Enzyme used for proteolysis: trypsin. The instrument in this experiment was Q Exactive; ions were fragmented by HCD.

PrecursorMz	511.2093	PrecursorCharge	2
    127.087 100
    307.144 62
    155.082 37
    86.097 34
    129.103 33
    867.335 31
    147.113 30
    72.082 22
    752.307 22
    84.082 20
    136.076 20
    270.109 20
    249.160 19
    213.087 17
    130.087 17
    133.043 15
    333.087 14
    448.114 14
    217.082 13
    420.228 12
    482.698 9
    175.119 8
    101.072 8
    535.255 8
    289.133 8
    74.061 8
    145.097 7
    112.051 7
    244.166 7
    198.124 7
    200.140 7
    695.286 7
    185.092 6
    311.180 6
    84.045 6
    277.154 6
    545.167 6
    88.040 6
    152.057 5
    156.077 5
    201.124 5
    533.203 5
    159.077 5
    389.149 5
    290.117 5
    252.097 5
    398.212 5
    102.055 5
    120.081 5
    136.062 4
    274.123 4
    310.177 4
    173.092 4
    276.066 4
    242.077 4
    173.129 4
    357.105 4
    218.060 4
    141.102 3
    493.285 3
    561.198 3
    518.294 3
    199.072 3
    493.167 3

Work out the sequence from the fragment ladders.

Neutral mass 1020.404 Da (precursor m/z 511.2093, 2+).

y ions: C-terminus first, starting mass water plus a proton (19.018):
y1 147.113: +128.095 = K
y2 307.144: +160.031 = C(+57.02)
y3 420.228: +113.084 = L/I
y4 535.255: +115.027 = D
y5 695.286: +160.031 = C(+57.02)
y6 752.307: +57.021 = G
y7 867.335: +115.028 = D
Last y ion to MH+: 154.08 = a gap consistent with G + P

b series, read from the N-terminus, beginning at a proton (1.007):
b2 155.082: +154.075 = a gap consistent with G + P
b3 270.109: +115.027 = D

Result: (154.075 Da)DGC[Carbamidomethyl]DLC[Carbamidomethyl]K, incomplete where a mass is shown. Any L could be I.

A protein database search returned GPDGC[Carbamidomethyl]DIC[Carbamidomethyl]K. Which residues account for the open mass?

- GP: calculated 154.074, observed 154.075
Total: 1020.400 Da calculated, 1020.404 Da from the precursor.

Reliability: firm, 99%
Assigned peaks:
ion	m/z
y1	147.11
y2	307.14
y3	420.23
y4	535.26
y5	695.29
y6	752.31
y7	867.34
y8^2	482.70
b2	155.08
b3	270.11
y1-18	129.10
y1-17	130.09
y2-18	289.13
y2-17	290.12
b3-18	252.10
a2	127.09
int(PD-28)	185.09
int(PD)	213.09
int(GC[Carbamidomethyl])	218.06
int(IC[Carbamidomethyl])	274.12
int(C[Carbamidomethyl]D)	276.07
int(DGC[Carbamidomethyl])	333.09
int(C[Carbamidomethyl]DI)	389.15
int(DGC[Carbamidomethyl]D)	448.11
int(PDGC[Carbamidomethyl]D)	545.17
immonium K-17	84.08
immonium L/I	86.10
immonium D	88.04
immonium C(cam)	133.04